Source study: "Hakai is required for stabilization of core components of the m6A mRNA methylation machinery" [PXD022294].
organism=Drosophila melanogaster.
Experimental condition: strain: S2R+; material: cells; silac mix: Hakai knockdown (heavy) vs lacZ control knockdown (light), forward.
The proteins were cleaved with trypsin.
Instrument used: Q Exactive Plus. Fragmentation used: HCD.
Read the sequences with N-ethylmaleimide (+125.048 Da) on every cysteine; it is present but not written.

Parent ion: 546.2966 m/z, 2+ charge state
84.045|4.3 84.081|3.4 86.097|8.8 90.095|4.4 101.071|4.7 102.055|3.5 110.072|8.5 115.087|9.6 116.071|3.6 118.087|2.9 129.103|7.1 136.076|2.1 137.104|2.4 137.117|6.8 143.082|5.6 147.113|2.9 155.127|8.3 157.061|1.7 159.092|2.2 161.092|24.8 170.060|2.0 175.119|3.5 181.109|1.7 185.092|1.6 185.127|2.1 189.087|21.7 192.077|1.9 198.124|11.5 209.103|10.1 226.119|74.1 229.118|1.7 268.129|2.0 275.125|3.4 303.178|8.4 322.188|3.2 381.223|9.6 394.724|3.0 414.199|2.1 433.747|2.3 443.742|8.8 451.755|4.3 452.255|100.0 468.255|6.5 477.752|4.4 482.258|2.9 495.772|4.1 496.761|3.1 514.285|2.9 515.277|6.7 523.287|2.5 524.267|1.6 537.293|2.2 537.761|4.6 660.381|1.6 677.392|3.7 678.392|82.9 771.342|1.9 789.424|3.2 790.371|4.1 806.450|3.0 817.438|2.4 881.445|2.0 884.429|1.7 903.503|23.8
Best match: TSPQPLSPEK(+8.01), 99%
Molecular formula: C41[13C]6H78N10[15N]2O17; Calculated monoisotopic mass: 1090.5750 Da; Bonds covered: 7 of 9; Taxon: Drosophila melanogaster
Annotation: 84.05 -> Imm-E-18, 86.10 -> Imm-L/I, 101.07 -> Imm-Q, 102.06 -> Imm-E, 137.12 -> y1-18, 155.13 -> y1, 161.09 -> a2, 185.09 -> int(SP), 189.09 -> b2, 198.12 -> int(PQ-28), 226.12 -> int(PQ), 268.13 -> b3-18, 381.22 -> y3, 394.72 -> y7-18(2+), 414.20 -> b4, 443.74 -> y8-17(2+), 452.26 -> y8(2+), 468.26 -> y4, 495.77 -> y9(2+), 523.29 -> int(PQPLS), 537.29 -> prec-18(2+), 660.38 -> y6-18, 678.39 -> y6, 789.42 -> y7-17, 806.45 -> y7, 903.50 -> y8